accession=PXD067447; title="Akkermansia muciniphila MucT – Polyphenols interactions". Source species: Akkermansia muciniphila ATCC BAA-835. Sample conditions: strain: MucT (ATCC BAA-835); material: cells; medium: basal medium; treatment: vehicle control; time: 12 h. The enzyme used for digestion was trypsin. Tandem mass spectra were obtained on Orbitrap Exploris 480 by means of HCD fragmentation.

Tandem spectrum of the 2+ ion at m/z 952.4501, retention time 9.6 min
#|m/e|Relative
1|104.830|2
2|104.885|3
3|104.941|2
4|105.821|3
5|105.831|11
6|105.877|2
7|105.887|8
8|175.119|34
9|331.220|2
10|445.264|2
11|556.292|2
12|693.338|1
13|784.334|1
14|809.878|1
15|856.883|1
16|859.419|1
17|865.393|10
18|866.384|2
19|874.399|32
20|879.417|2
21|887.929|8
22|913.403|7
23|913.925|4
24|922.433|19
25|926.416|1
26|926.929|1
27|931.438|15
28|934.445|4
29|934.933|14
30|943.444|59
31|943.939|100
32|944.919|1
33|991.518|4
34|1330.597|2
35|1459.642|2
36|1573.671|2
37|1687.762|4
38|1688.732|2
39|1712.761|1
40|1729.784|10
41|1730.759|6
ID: EGGFQHQEGGFRENRR, probability 99%
Calculated monoisotopic mass: 1902.8834 Da; Backbone bonds with an ion: 9 of 15; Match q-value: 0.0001; Protein: Pseudouridine synthase (Amuc_0242, B2UMD6); Species: Akkermansia muciniphila; Neutral mass: 1902.886 Da
Interpreted peaks: 175.119 is y_1, 331.220 is y_2, 445.264 is y_3, 991.518 is y_8, 693.338 is y_11++, 859.419 is y_14++, 887.929 is y_15++, 784.334 is b_7, 1330.597 is b_12, 1459.642 is b_13, 1573.671 is b_14, 1729.784 is b_15, 865.393 is b_15++, 556.292 is y_4-H2O, 879.417 is y_15-NH3++, 1712.761 is b_15-NH3, 856.883 is b_15-NH3++, 943.444 is precursor-H2O++, 943.939 is precursor-NH3++